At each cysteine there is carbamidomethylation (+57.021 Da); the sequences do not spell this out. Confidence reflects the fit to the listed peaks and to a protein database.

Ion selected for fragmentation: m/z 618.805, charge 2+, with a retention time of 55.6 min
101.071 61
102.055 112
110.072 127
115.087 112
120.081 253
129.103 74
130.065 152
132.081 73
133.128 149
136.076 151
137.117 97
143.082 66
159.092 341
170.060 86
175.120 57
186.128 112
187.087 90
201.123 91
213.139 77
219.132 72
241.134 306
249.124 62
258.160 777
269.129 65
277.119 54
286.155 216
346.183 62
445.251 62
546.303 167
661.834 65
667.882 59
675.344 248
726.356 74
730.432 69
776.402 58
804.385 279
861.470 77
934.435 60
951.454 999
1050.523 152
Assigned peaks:
y8: 951.454
a2: 258.160
imm(W): 159.092
y7: 804.385
imm(F): 120.081
y6: 675.344
b2: 286.155
y5: 546.303
y9: 1050.523
imm(E): 102.055
internal TV: 201.123
internal FE-CO: 249.124
y4: 445.251
y3: 346.183
y8-NH3: 934.435
y1: 175.120
internal FE: 277.119
Possible peptides:
1) WVFEETVNGR | confident, 99%
Elemental formula: C56H81N15O17
Protein: Glycerol-3-phosphate dehydrogenase 1-like protein (GPD1L, Q8N335)
Position in protein: 41-50
Neutral mass: 1235.595 Da
Stretches of unproven order: N8-G9

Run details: The specimen is from Homo sapiens. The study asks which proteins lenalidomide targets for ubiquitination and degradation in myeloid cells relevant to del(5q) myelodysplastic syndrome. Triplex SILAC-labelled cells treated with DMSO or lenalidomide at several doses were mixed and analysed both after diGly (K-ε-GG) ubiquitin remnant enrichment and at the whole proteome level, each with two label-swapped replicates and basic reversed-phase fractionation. Sample details: extract: whole proteome; method: triplex SILAC (light/medium/heavy), basic reversed-phase fractionation, Q Exactive; silac mix: light DMSO, medium lenalidomide 1 uM, heavy lenalidomide 10 uM; fraction: 06. Peptides were fragmented with HCD.